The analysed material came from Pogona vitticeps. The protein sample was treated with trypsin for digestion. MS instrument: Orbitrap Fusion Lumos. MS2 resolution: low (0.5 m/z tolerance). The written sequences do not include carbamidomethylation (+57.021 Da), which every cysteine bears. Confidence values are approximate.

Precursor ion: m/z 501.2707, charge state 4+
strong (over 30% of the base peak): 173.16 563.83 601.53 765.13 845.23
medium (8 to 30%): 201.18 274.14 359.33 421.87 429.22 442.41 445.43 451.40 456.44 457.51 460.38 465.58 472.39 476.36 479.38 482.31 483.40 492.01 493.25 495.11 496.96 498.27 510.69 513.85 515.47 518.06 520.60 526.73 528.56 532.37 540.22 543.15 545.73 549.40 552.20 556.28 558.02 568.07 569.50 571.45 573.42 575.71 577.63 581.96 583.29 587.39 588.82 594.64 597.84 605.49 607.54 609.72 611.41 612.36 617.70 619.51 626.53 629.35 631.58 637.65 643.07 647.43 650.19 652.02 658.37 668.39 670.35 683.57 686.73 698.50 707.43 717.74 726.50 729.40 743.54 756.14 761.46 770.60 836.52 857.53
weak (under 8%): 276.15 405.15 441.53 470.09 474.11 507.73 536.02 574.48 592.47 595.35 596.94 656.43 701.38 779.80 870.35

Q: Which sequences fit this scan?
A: SIICDEAEVKKGVTLSPR
Posterior probability: 99%

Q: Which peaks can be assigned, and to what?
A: 173.16 (a2), 201.18 (b2), 359.33 (y3), 472.39 (y4), 474.11 (b4), 543.15 (y10^2), 563.83 (y15^3), 573.42 (y5 or b10^2), 601.53 (y16^3), 607.54 (y11^2), 637.65 (b11^2), 643.07 (y12^2), 729.40 (y7), 765.13 (y14^2), 845.23 (y15^2), 857.53 (y8)

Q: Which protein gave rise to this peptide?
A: Translation initiation factor eIF2B subunit epsilon (EIF2B5, A0ABM5G418), residues 399 to 416.

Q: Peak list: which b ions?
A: b2, b4 and b11.

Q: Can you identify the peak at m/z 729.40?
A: The ion at m/z 729.40 is y7, corresponding to the last 7 residues (GVTLSPR), charge 1+.